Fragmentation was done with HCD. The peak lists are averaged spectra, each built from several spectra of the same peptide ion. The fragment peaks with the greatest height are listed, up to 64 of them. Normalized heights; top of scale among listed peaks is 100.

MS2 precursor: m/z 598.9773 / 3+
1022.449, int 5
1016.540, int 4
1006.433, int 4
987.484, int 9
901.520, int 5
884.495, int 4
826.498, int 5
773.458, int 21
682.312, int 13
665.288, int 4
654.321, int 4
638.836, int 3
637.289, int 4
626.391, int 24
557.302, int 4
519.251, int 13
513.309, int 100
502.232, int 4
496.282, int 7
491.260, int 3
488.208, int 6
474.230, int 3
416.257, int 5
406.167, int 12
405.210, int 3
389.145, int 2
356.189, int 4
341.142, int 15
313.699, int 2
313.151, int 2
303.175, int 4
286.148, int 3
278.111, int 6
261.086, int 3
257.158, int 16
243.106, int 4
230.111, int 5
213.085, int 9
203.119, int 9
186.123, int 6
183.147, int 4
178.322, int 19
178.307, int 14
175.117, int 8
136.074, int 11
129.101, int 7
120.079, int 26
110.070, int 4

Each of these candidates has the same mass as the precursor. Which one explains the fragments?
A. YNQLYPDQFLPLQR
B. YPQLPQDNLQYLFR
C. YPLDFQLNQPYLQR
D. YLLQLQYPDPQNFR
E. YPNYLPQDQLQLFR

Choice A (YNQLYPDQFLPLQR).

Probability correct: 99%
Peak annotations: 513.31 (y4) | 120.08 (immonium F) | 626.39 (y5) | 773.46 (y6) | 257.16 (y4++) | 341.14 (int PDQ) | 682.31 (b5) | 519.25 (b4) | 406.17 (b3) | 136.07 (immonium Y) | 213.09 (int PD) | 175.12 (y1) | 496.28 (y4-NH3) | 278.11 (b2) | 488.21 (int PDQF) | 416.26 (y3) | 1022.45 (b8) | 901.52 (y7) | 665.29 (b5-NH3) | 1016.54 (y8) | 243.11 (int NQ) | 654.32 (a5) | 356.19 (int NQL) | 557.30 (y9++) | 303.18 (y2) | 884.50 (y7-NH3) | 261.09 (b2-NH3) | 491.26 (a4) | 286.15 (y2-NH3) | 638.84 (y10++) | 405.21 (int QLY) | 389.15 (b3-NH3) | 313.70 (y5++)